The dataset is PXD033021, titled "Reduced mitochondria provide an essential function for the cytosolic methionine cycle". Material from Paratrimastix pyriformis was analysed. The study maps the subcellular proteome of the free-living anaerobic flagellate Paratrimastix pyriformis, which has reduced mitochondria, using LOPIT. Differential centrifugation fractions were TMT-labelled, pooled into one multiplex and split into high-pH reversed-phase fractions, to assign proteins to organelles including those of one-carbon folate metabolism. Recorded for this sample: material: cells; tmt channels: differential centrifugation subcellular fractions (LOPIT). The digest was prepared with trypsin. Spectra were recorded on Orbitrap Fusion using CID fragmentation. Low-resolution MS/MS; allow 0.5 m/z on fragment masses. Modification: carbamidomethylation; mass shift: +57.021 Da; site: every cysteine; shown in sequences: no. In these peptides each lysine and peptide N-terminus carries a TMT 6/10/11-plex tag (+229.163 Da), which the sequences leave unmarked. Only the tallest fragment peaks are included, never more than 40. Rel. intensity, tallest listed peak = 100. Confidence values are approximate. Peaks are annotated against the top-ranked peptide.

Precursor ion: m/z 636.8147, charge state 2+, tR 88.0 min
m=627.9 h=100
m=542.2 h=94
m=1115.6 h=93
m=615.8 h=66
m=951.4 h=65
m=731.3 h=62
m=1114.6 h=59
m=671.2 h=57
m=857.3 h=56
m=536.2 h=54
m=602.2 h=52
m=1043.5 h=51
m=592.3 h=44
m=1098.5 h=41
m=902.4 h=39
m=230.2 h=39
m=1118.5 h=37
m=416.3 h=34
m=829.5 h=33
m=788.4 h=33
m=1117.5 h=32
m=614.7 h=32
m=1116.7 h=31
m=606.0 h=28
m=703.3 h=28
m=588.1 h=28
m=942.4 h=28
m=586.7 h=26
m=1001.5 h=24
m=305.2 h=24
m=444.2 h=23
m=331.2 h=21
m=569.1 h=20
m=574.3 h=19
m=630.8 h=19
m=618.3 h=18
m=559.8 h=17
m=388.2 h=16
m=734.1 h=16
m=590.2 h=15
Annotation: y4 (542.2); y5 (671.2); y7 (857.3); b1 (416.3); b3 (602.2); b4 (731.3); b5 (788.4); b6 (951.4); b7 (1098.5); y2-17 (305.2); a1 (388.2); a3 (574.3); parent-18^2+ (627.9)
Putative peptide: WGEQ[+0.9840]GYFR
Probability correct: 99%
Chemical formula: C57[13C]4H82N13[15N]O16; Theoretical neutral mass: 1271.6138 Da; Error: +0.8 ppm; Intensity explained: 41%; Protein match: Gut-specific cysteine proteinase (PAPYR_6315, A0ABQ8UFJ1); Location: 263-270; Observed mass: 1271.615 Da; Order not fixed by the main ion series: G2-E3